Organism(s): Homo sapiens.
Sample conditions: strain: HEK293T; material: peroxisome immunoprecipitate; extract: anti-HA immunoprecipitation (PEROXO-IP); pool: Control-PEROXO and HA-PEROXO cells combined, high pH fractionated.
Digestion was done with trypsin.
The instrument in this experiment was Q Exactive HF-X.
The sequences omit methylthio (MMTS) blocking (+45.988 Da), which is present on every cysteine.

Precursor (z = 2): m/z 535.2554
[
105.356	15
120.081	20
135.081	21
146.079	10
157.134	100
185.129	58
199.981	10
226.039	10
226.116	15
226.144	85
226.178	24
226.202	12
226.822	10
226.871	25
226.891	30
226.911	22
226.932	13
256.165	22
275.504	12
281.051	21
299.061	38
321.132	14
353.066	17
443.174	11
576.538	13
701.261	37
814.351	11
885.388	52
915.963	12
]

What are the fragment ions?
y3 at 443.174, y5 at 701.261, y6 at 814.351, y7 at 885.388, b2 at 185.129, b3 at 256.165, a2 at 157.134, imm F at 120.081

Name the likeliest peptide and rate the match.
ALAIEEFCK
ID confidence: 0.99